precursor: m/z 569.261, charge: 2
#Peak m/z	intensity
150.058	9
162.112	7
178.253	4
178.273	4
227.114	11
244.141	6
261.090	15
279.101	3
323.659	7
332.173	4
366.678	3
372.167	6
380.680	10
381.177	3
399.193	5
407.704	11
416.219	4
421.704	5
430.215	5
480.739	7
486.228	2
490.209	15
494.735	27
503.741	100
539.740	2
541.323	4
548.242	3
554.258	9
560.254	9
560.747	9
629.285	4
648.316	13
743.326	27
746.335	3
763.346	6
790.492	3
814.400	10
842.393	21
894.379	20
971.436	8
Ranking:
#1 SRMDRNVEM - 99%
Modifications: none; Formula: C43H76N16O16S2; Calculated monoisotopic mass: 1136.5067 Da; Explained intensity: 56%
Peak identities:
m/z 150.058: y1+
m/z 227.114: b2-NH3+
m/z 244.141: b2+
m/z 261.090: y2-H2O+
m/z 279.101: y2+
m/z 323.659: b5++
m/z 372.167: b6-NH3++
m/z 380.680: b6++
m/z 421.704: b7-NH3++
m/z 430.215: b7++
m/z 486.228: b8-NH3++
m/z 490.209: b4+
m/z 494.735: b8++
m/z 560.254: precursor-H2O++
m/z 560.747: precursor-NH3++
m/z 629.285: b5-NH3+
m/z 648.316: y5+
m/z 743.326: b6-NH3+
m/z 763.346: y6+
m/z 842.393: b7-NH3+
m/z 894.379: y7+
m/z 971.436: b8-NH3+

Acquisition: Taxon: Homo sapiens. Sample details: clinical group: acute myeloid leukemia; extract: HLA-bound peptides (immunoprecipitation). The experiment did not involve protease digestion of the sample. Fragmentation mode: HCD.